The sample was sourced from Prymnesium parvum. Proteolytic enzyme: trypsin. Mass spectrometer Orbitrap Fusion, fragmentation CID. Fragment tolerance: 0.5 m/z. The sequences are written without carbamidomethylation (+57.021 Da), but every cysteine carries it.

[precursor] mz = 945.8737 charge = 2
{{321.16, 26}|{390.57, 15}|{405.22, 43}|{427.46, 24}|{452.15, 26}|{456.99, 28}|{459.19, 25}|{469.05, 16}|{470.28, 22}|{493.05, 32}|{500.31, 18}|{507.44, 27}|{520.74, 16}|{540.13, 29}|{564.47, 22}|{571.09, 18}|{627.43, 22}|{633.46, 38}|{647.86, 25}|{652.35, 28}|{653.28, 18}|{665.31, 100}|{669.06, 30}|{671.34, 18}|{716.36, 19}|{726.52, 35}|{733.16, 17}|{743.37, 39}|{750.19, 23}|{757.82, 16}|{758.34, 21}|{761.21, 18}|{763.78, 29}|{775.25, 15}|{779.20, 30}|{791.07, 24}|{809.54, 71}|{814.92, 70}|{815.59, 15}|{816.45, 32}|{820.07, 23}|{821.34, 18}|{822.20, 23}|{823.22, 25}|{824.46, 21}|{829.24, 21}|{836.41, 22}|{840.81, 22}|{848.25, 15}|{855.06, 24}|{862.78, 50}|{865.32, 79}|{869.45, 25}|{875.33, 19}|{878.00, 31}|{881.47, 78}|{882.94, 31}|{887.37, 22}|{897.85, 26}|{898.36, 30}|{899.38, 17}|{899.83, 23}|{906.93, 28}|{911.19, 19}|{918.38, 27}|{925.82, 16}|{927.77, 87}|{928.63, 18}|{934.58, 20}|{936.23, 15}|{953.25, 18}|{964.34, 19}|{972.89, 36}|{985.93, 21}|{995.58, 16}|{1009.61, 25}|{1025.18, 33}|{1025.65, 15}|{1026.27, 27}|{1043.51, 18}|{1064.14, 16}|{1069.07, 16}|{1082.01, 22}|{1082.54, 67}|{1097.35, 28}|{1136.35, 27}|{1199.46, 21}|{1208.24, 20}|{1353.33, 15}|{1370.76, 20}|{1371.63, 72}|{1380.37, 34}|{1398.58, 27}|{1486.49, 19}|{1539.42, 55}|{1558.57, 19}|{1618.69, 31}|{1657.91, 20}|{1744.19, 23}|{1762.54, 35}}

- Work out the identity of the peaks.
    665.31 y7
  865.32 y9
  1371.63 y13
  809.54 b7
  814.92 y16²⁺
  1082.54 y11
  405.22 b4
  1025.18 y10
  493.05 y5
  652.35 a6
  1097.35 b10
  1398.58 b13
  321.16 y3
  564.47 y6
  1486.49 y14
  848.25 b8-H2O

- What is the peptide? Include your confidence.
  {"VYAADCEGCAETAGDSSK": "99%"}

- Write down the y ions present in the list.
  y3, y5, y6, y7, y9, y10, y11, y13, y14 and y16.

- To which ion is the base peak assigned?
  m/z 665.31 = y7; the last 7 residues (TAGDSSK), charge 1+.

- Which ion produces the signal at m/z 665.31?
  It is y7 at m/z 665.31: the last 7 residues (TAGDSSK), charge 1+.

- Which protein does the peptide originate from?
  Pirin (AB1Y20_015391, A0AB34K2E7), residues 116 to 133.